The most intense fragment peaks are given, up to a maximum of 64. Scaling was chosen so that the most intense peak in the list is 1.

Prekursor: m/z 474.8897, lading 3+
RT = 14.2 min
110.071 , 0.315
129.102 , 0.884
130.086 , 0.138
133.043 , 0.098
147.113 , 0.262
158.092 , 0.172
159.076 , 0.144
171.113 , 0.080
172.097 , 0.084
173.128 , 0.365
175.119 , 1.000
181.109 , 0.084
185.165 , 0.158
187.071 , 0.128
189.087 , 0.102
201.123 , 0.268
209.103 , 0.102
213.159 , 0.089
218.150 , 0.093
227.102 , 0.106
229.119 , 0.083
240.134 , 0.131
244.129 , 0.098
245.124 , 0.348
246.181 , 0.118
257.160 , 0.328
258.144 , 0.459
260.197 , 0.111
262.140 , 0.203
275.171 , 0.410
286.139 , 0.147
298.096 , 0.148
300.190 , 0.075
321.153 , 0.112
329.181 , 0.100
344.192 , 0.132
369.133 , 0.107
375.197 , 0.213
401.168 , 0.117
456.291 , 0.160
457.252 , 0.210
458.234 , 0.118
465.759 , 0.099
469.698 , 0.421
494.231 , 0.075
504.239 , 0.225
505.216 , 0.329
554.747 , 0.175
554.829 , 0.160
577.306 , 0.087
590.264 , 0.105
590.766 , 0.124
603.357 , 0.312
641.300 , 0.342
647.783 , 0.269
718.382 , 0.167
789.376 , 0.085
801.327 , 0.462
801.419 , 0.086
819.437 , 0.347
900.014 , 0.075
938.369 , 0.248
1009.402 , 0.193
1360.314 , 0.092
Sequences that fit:
1. KDAVAHC[Carbamidomethyl]HEAER (firm)
Modifications: carbamidomethylation on C7
Molecular formula: C57H91N21O20S
Intensity explained: 38%
Cleavages seen: 10 of 11
Residues the ladder does not order: A10-E11
Explained peaks:
175.119: y1+
801.327: y6+
469.698: y7++
641.300: y5+
505.216: y8++
110.071: H immonium
647.783: y11++
504.239: y4+
375.197: y3+
554.747: y9++
158.092: y1-NH3+
286.139: internal DAV
590.766: y10++ isotope
401.168: y6++
321.153: y5++
369.133: internal AHC[Carbamidomethyl]
227.102: b2-NH3+
590.264: y10++
133.043: C(cam) immonium
244.129: b2+

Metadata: The sample under study is from Homo sapiens. Experimental condition: clinical group: histologically normal; time: adult; material: ovary; extract: basic reversed-phase peptide fractionation; method: basic reversed-phase fractionation, LTQ Orbitrap Elite; fraction: 18. The experiment used HCD for fragmentation.